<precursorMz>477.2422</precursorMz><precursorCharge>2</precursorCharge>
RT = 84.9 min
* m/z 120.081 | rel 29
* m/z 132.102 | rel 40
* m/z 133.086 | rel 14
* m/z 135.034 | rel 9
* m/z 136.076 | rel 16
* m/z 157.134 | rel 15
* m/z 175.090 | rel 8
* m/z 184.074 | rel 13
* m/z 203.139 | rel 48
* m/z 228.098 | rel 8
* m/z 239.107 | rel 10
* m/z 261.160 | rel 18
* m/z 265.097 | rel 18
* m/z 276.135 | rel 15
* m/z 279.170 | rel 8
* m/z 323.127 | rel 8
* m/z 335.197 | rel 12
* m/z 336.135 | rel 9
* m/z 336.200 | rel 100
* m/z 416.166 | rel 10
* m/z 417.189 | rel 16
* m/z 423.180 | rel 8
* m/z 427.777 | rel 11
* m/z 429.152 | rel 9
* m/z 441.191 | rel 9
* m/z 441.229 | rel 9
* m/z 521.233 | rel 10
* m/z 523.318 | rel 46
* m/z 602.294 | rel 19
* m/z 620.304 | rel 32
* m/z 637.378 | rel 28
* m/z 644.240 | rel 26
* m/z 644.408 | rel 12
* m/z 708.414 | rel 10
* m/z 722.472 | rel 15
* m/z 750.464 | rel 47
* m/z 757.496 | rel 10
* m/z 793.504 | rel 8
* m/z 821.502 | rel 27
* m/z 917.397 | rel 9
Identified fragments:
132.102  y1
203.139  y2
276.135  b2
521.233  b5
620.304  b6
602.294  b6-H2O
120.081  F immonium
Sequences that fit: {"FQSSAVMAL": "99%"}
Calculated monoisotopic mass: 952.4688 Da | Precursor mass error: +1.1 ppm | Backbone bonds with an ion: 5 of 8 | Neutral mass: 952.470 Da | Order not fixed by the main ion series: F1-Q2, S3-A5

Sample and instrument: The sample originates from Homo sapiens. Experimental condition: material: primary tumor tissue (colon); clinical group: mucinous adenocarcinoma; extract: HLA class I peptides (W6/32 immunoprecipitation). The experiment did not involve protease digestion of the sample. The instrument in this experiment was Orbitrap Ascend.